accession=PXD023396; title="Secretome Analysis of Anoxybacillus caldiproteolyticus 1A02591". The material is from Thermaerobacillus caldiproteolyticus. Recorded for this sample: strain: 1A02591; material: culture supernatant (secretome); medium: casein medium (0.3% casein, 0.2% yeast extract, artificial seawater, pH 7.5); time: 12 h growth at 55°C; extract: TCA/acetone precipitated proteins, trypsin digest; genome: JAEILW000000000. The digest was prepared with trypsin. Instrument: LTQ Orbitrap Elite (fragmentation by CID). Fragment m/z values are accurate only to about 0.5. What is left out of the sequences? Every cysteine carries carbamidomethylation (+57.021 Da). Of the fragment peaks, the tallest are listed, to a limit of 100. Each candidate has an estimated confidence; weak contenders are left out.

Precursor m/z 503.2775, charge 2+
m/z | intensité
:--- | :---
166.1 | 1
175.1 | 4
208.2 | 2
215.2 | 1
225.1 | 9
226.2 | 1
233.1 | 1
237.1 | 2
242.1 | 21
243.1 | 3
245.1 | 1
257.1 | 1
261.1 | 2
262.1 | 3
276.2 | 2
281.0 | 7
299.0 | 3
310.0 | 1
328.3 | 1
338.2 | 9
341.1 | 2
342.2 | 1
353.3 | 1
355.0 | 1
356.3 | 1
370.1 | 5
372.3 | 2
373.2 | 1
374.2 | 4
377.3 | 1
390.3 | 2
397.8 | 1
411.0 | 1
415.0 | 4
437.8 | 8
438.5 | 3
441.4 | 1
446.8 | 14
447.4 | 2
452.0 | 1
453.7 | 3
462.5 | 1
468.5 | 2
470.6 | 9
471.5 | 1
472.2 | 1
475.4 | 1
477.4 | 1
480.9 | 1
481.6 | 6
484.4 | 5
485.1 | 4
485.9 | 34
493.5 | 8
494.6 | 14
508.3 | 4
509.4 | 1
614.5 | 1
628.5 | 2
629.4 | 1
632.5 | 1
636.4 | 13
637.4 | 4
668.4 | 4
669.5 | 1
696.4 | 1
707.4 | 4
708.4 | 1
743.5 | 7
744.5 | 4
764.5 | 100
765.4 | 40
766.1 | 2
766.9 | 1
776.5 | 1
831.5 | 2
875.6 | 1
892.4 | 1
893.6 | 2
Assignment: IQGAQAVYR (99%)
Calculated monoisotopic mass: 1004.5403 Da | Mass error: +0.1 ppm | Backbone bonds with an ion: 7 of 8 | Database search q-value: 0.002 | Neutral mass: 1004.540 Da | Peptide ends: one end was not made by the enzyme | Residues whose order the peaks leave open: A6-V7
Annotation: y1 +R at 175.1; y2 +Y at 338.2; y4 +AV at 508.3; y5 +Q at 636.4; y6 +A at 707.4; y7 +G at 764.5; y8++ +Q at 446.8; b2 +IQ at 242.1; b3 +G at 299.0; b4 +A at 370.1; b7 +QAV at 668.4; b2-NH3 at 225.1; b3-H2O at 281.0; parent-H2O++ at 494.6; y4 M+1 at 509.4; y5 M+1 at 637.4; b7 M+1 at 669.5; y6 M+1 at 708.4; y7 M+1 at 765.4